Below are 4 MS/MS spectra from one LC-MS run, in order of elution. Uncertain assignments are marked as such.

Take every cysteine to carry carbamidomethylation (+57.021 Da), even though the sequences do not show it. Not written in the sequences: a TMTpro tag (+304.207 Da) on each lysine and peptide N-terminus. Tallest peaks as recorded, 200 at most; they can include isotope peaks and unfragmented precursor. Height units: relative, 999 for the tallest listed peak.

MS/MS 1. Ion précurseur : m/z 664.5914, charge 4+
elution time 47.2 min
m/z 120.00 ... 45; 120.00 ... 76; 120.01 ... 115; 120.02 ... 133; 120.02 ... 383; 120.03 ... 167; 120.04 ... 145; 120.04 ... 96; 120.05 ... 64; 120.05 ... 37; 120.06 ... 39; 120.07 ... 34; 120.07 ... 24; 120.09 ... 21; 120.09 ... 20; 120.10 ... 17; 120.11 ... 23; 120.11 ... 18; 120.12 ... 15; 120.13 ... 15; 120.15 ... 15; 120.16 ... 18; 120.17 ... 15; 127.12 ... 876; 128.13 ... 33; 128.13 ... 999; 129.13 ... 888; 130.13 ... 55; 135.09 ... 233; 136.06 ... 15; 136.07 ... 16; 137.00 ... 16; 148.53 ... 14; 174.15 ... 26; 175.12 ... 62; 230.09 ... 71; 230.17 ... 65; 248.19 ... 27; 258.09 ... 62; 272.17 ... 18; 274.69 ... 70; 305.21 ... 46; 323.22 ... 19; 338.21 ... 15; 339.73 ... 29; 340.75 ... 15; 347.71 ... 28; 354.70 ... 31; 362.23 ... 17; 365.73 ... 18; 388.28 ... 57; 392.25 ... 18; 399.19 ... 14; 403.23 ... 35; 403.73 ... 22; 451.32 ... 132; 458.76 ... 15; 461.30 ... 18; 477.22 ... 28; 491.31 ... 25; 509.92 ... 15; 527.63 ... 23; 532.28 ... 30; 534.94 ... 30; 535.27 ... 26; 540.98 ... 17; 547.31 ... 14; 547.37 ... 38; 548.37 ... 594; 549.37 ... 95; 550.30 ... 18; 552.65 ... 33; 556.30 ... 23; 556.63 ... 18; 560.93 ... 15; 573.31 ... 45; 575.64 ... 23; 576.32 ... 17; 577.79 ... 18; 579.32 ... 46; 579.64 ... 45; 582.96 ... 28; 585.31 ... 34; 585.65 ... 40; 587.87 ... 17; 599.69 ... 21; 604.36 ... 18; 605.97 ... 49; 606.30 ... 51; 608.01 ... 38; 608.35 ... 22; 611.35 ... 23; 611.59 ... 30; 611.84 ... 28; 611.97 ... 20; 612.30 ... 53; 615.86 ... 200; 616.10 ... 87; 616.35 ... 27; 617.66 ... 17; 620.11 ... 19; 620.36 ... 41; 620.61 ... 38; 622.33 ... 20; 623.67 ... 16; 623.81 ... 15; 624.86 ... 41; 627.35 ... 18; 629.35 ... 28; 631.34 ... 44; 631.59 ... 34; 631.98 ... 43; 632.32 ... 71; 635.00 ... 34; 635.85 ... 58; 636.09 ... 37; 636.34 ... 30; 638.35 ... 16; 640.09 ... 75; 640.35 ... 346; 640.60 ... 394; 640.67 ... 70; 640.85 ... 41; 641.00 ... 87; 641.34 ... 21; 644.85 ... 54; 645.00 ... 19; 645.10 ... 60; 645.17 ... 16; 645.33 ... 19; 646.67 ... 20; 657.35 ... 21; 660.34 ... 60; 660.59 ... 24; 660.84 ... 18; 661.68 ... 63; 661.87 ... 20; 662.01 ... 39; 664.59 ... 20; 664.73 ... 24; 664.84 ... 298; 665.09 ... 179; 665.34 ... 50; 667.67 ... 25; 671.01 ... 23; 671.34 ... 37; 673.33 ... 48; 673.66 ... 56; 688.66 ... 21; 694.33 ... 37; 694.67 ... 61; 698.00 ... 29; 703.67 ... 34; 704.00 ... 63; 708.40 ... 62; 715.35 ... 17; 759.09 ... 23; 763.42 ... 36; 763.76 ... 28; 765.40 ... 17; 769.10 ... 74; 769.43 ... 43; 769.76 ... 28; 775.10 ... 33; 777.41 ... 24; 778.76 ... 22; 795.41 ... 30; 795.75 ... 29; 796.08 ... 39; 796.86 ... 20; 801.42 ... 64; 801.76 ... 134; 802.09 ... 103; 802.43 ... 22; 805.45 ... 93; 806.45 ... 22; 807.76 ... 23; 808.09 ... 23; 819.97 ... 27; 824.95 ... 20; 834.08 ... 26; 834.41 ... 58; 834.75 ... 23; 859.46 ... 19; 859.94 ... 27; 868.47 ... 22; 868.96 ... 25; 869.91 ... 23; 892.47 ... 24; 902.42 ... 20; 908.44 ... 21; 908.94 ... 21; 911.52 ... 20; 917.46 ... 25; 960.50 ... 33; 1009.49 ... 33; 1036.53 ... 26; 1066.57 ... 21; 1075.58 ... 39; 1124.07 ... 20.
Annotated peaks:
- 128.13: reporter ion
- 129.13: reporter ion
- 127.12: reporter ion
- 548.37: y2
- 451.32: y1
- 549.37: y2 iso1
- 805.45: y4
- 640.09: p-H3PO4^4
- 274.69: y2^2
- 708.40: y3
- 660.34: p-NH3^4
- 130.13: reporter ion
- 305.21: intact tag
- 403.23: y4^2
- 128.13: reporter ion
- 354.70: y3^2
- 660.59: p-NH3^4 iso1
- 806.45: y4 iso1
- 403.73: y4^2 iso1
- 664.59: p^4
- 796.86: b11-NH3^2
- 392.25: b1
Suggested sequence: SFTNFRNGTS[Phospho]IIQPCPK [0.60]; alternatively SFTNFRNGT[Phospho]SIIQPCPK [0.20]
These differ only in where the modification sits.

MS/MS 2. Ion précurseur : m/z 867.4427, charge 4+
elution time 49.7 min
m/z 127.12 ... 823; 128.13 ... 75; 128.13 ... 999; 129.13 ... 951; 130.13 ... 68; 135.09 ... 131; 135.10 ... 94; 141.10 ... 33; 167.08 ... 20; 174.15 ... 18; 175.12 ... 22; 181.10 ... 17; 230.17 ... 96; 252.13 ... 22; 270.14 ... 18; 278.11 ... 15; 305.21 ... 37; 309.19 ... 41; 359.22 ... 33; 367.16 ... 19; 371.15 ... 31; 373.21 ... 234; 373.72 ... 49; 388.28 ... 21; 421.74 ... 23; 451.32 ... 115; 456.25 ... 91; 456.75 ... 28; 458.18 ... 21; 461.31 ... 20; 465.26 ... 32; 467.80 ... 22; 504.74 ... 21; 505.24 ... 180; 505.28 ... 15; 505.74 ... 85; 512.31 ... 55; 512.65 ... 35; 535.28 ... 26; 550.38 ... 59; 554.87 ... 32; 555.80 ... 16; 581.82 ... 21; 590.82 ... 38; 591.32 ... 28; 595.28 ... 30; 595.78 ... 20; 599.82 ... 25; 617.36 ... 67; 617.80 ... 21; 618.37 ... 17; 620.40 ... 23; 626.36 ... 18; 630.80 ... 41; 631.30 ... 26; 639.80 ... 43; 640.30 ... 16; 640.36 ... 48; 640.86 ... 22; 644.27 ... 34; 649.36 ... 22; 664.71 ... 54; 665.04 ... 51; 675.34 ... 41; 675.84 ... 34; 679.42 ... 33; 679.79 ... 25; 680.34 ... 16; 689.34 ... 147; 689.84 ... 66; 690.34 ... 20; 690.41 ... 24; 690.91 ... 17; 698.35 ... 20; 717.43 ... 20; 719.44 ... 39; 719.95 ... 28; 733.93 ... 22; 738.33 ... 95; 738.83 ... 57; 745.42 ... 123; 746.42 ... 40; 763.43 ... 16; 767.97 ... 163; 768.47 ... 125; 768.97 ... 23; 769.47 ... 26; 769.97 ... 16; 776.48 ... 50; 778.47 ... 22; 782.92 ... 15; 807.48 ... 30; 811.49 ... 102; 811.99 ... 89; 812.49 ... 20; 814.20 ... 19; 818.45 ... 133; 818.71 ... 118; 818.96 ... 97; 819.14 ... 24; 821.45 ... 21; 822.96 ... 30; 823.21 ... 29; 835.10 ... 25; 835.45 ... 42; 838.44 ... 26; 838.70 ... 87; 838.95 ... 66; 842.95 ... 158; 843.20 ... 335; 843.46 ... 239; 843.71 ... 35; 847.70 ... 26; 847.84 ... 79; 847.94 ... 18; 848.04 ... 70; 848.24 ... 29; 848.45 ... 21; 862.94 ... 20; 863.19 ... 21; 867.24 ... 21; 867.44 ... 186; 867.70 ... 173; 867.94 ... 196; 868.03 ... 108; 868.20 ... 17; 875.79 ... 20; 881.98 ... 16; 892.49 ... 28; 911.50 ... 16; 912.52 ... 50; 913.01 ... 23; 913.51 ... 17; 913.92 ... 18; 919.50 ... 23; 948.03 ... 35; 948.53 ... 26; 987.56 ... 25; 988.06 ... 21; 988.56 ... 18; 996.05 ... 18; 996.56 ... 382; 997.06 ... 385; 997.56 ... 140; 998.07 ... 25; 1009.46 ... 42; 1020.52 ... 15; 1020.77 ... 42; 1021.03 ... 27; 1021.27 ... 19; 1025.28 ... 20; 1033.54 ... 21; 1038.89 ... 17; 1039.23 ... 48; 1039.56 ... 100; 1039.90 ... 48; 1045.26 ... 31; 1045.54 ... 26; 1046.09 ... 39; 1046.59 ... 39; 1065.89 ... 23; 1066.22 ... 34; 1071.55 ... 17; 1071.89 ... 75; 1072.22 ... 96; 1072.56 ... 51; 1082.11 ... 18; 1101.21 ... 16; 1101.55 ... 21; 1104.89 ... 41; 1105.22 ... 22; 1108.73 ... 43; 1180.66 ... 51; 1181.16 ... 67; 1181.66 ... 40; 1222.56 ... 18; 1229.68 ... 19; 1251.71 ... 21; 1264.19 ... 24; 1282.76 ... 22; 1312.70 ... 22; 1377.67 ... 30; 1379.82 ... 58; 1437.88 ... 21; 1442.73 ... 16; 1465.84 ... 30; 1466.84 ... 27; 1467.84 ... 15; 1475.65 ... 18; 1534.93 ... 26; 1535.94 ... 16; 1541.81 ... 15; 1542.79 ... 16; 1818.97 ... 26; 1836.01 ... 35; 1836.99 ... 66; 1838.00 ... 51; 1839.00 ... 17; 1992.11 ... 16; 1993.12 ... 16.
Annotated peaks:
- 128.13: reporter ion
- 129.13: reporter ion
- 127.12: reporter ion
- 997.06: y13^2 iso1
- 996.56: y13^2
- 843.20: p-H3PO4^4 iso1
- 843.46: p-H3PO4^4 iso2
- 373.21: b4-H3PO4^2
- 867.44: p^4
- 505.24: b6-H3PO4^2
- 767.97: y8^2
- 842.95: p-H3PO4^4
- 689.34: b10-H3PO4^2
- 997.56: y13^2 iso2
- 768.47: y8^2 iso1
- 745.42: b4-H3PO4
- 451.32: y1
- 811.49: y9^2
- 738.33: b10^2
- 811.99: y9^2 iso1
- 505.74: b6-H3PO4^2 iso1
- 128.13: reporter ion
- 130.13: reporter ion
- 1181.16: y17^2 iso1
- 617.36: b3-H3PO4
- 689.84: b10-H3PO4^2 iso1
- 550.38: y2
- 738.83: b10^2 iso1
- 512.31: y8^3
- 664.71: y13^3
- 1180.66: y17^2
- 665.04: y13^3 iso1
- 912.52: y11^2
- 373.72: b4-H3PO4^2 iso1
- 639.80: b9-H3PO4^2
- 1009.46: b6-H3PO4
- 309.19: b3-H3PO4^2
- 746.42: b4-H3PO4 iso1
- 1181.66: y17^2 iso2
- 1046.59: y14^2 iso1
- 1046.09: y14^2
- 719.44: y7^2
- 305.21: intact tag
- 512.65: y8^3 iso1
- 843.71: p-H3PO4^4 iso3
- 948.03: y12^2
- 644.27: b8-H2O^2
- 679.42: y3
- 371.15: int(PASD)
- 807.48: y4
- 1377.67: b10-H3PO4
- 719.95: y7^2 iso1
- 948.53: y12^2 iso1
- 1534.93: y8
- 987.56: y13-H2O^2
- 679.79: b9-H2O^2
- 998.07: y13^2 iso3
- 421.74: b5-H3PO4^2
- 768.97: y8^2 iso2
- 620.40: y5^2
- 913.01: y11^2 iso1
- 252.13: int(PTA-H2O)
- 988.06: y13-H2O^2 iso1
- 1437.88: y7
- 458.18: int(PASDS)
- 863.19: p-NH3^4
- 812.49: y9^2 iso2
- 690.34: b10-H3PO4^2 iso2
- 461.31: b1
- 862.94: p-H2O^4
- 270.14: int(PTA)
- 988.56: y13-H2O^2 iso2
- 1475.65: b10
- 618.37: b3-H3PO4 iso1
- 913.51: y11^2 iso2
- 1993.12: y13 iso1
- 1992.11: y13
- 1535.94: y8 iso1
Suggested sequence: RSS[Phospho]QPS[Phospho]PTAVPASDSPPTKQEVK [0.70]; alternatively RS[Phospho]SQPS[Phospho]PTAVPASDSPPTKQEVK [0.30]
These differ only in where the modification sits.
Source protein: MAP7 domain-containing protein 1 (MAP7D1, Q3KQU3)

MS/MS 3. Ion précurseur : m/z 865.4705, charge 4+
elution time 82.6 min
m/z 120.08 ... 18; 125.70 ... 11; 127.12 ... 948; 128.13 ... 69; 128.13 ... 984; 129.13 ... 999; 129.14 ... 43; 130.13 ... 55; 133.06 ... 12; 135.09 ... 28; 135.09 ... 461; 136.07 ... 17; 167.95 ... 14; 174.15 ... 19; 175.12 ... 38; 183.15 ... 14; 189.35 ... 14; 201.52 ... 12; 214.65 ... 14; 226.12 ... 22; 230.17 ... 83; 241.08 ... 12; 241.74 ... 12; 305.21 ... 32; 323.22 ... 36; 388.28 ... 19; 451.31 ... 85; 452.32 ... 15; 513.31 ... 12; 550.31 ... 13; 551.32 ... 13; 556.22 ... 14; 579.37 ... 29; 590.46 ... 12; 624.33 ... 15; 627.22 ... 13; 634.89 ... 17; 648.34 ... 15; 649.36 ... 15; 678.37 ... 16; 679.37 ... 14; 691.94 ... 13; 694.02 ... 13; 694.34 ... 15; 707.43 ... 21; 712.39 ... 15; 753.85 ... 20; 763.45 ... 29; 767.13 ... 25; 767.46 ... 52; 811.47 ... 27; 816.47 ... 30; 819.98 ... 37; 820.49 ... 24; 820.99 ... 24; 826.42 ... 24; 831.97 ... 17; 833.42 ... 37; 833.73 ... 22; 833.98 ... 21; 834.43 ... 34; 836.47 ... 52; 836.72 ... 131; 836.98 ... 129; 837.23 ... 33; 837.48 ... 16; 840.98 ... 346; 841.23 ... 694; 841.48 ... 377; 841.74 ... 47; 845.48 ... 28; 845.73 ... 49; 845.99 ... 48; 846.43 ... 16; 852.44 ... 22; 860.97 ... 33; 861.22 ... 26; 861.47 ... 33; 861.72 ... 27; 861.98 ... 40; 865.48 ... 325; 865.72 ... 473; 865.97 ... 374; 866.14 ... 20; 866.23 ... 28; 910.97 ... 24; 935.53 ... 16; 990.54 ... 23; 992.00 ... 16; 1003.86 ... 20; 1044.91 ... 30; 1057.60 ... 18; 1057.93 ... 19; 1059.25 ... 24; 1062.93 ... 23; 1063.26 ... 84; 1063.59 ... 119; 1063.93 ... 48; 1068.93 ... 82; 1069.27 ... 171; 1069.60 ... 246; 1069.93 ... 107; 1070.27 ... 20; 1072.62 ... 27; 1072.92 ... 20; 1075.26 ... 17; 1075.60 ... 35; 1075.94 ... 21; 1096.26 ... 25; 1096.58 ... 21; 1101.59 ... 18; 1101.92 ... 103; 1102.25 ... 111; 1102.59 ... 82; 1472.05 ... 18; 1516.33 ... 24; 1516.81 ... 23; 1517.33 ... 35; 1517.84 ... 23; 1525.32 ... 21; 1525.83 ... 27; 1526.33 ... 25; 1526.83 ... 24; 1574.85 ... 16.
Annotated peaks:
- 129.13: reporter ion
- 128.13: reporter ion
- 127.12: reporter ion
- 841.23: p-H3PO4^4 iso1
- 865.72: p^4 iso1
- 841.48: p-H3PO4^4 iso2
- 865.97: p^4 iso2
- 840.98: p-H3PO4^4
- 865.48: p^4
- 451.31: y1
- 128.13: reporter ion
- 130.13: reporter ion
- 836.47: y4
- 767.46: y11^3 iso1
- 841.74: p-H3PO4^4 iso3
- 129.14: reporter ion
- 861.98: b11-H3PO4^2
- 819.98: y8^2
- 860.97: p-H2O^4
- 861.47: p-NH3^4 iso1
- 305.21: intact tag
- 579.37: y2
- 866.23: p^4 iso3
- 1525.83: y18-H2O^2 iso1
- 861.72: p-NH3^4 iso2
- 811.47: y8-NH3^2
- 861.22: p-NH3^4
- 767.13: y11^3
- 1526.33: y18-H2O^2 iso2
- 820.49: y8^2 iso1
- 910.97: b11^2
- 820.99: y8^2 iso2
- 1526.83: y18-H2O^2 iso3
- 990.54: b13-H3PO4^2
- 1525.32: y18-H2O^2
- 707.43: y3
- 634.89: y5^2
- 678.37: b4
- 452.32: y1 iso1
- 550.31: b3
Suggested sequence: SASQS[Phospho]SLDKLDQELKEQQK [0.55]; alternatively SASQSS[Phospho]LDKLDQELKEQQK [0.45]
These differ only in where the modification sits.
Source protein: C-Jun-amino-terminal kinase-interacting protein 4 (SPAG9, O60271)

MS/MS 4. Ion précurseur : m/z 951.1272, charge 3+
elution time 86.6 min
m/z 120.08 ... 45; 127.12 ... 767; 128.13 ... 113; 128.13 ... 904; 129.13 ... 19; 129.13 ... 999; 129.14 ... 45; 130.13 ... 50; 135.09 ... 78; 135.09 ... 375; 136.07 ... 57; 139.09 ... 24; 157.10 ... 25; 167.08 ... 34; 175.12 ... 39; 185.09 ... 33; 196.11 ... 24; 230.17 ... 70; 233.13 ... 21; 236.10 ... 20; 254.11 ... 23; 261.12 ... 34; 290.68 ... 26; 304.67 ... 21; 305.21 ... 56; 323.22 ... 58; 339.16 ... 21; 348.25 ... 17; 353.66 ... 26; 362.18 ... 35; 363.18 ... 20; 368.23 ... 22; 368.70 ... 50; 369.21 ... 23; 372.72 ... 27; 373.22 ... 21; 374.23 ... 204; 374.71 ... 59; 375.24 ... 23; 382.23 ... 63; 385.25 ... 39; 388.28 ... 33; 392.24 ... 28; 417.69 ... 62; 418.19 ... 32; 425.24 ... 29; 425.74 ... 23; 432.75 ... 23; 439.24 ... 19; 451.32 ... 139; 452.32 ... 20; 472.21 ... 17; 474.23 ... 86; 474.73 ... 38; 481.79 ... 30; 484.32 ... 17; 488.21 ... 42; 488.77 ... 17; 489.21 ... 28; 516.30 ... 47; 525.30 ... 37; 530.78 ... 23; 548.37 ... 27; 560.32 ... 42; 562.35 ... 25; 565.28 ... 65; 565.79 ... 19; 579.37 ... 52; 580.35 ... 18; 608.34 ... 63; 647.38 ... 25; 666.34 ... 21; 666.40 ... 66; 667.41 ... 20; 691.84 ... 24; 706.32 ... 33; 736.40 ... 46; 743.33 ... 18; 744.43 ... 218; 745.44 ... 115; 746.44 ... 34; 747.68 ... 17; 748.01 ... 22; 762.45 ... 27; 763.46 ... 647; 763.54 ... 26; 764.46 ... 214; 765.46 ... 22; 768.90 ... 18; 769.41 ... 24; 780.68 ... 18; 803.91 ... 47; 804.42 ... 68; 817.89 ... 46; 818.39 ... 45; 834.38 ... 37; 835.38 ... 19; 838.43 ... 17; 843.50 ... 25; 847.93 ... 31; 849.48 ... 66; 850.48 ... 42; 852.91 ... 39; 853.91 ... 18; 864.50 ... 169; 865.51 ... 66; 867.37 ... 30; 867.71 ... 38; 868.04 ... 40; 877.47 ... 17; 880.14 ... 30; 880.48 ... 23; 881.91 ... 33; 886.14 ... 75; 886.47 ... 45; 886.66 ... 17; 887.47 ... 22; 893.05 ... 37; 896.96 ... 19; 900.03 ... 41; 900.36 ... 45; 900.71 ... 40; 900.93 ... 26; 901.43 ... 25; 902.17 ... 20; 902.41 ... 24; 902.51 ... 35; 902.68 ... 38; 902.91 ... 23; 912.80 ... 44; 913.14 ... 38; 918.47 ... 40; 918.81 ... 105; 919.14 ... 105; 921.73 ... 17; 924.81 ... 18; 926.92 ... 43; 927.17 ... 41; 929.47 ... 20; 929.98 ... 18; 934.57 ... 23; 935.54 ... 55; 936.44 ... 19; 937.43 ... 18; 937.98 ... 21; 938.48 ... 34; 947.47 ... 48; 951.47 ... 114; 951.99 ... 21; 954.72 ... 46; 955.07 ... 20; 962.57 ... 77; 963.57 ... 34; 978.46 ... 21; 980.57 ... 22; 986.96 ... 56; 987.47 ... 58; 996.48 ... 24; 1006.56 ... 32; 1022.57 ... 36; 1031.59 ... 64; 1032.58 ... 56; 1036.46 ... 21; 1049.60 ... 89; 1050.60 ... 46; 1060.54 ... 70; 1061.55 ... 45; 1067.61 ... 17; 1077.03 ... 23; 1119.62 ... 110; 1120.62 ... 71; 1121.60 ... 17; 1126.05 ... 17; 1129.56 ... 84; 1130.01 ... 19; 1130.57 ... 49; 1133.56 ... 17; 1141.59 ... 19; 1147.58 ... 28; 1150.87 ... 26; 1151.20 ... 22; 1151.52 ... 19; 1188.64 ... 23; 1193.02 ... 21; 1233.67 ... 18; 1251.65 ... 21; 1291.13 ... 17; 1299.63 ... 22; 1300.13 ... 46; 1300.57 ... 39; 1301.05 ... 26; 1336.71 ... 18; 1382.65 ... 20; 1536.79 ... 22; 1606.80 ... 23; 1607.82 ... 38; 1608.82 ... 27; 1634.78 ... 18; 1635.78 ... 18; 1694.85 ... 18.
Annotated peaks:
- 129.13: reporter ion
- 128.13: reporter ion
- 127.12: reporter ion
- 763.46: y4
- 764.46: y4 iso1
- 864.50: y5
- 451.32: y1
- 128.13: reporter ion
- 1119.62: y8
- 918.81: p-H3PO4^3 iso1
- 919.14: p-H3PO4^3 iso2
- 1049.60: b7-H3PO4
- 474.23: b5^2
- 1129.56: b7-H2O
- 962.57: b6-H3PO4
- 1120.62: y8 iso1
- 1060.54: b6
- 804.42: y13-H3PO4^2 iso1
- 849.48: b5-H3PO4
- 666.40: y3
- 865.51: y5 iso1
- 565.28: b7-H2O^2
- 382.23: y4^2
- 608.34: b3-H3PO4
- 417.69: b4^2
- 305.21: intact tag
- 935.54: y6
- 579.37: y2
- 130.13: reporter ion
- 368.70: b4-H3PO4^2
- 1130.57: b7-H2O iso1
- 947.47: b5
- 803.91: y13-H3PO4^2
- 817.89: b12-H3PO4^2
- 1050.60: b7-H3PO4 iso1
- 736.40: b4-H3PO4
- 129.14: reporter ion
- 818.39: b12-H3PO4^2 iso1
- 120.08: immonium F
- 1061.55: b6 iso1
- 560.32: y8^2
- 850.48: b5-H3PO4 iso1
- 918.47: p-H3PO4^3
- 852.91: y13^2
- 474.73: b5^2 iso1
- 525.30: b7-H3PO4^2
- 834.38: b4
- 1022.57: y7
- 167.08: int(SP-H2O)
- 963.57: b6-H3PO4 iso1
- 185.09: int(SP)
- 706.32: b3
- 418.19: b4^2 iso1
- 481.79: b6-H3PO4^2
- 425.24: b5-H3PO4^2
- 1147.58: b7
- 353.66: b3^2
- 562.35: y2-NH3
- 157.10: int(SP-CO)
- 1188.64: y9-H3PO4
- 369.21: b4-H3PO4^2 iso1
- 530.78: b6^2
- 432.75: y5^2
- 765.46: y4 iso2
- 666.34: b9^2
- 304.67: b3-H3PO4^2
- 363.18: int(PHQ)
- 452.32: y1 iso1
- 667.41: y3 iso1
- 565.79: b7-H2O^2 iso1
- 129.13: reporter ion
- 835.38: b4 iso1
- 1141.59: y19-H3PO4^2
- 1634.78: b12-H3PO4
- 1635.78: b12-H3PO4 iso1
- 1233.67: b9-H3PO4
- 472.21: b1
Suggested sequence: S[Phospho]PHQLLSPSSFS[Phospho]PSATPSQK [0.80]; alternatively S[Phospho]PHQLLSPSS[Phospho]FSPSATPSQK [0.10]; alternatively S[Phospho]PHQLLSPS[Phospho]SFSPSATPSQK [0.10]
These differ only in where the modification sits.
Source protein: DNA polymerase alpha subunit B (POLA2, Q14181)

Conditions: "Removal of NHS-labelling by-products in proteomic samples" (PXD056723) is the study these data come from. The study's record names Homo sapiens and Bos taurus. Conditions of this sample: strain: Expi293; material: cell line tryptic peptides; treatment: pooled quench conditions; extract: phosphopeptide enriched (Zr IMAC); pooled channels: Tris, hydroxylamine, methylamine quench. enzyme=trypsin. Fragmentation by HCD; spectra measured on Orbitrap Ascend.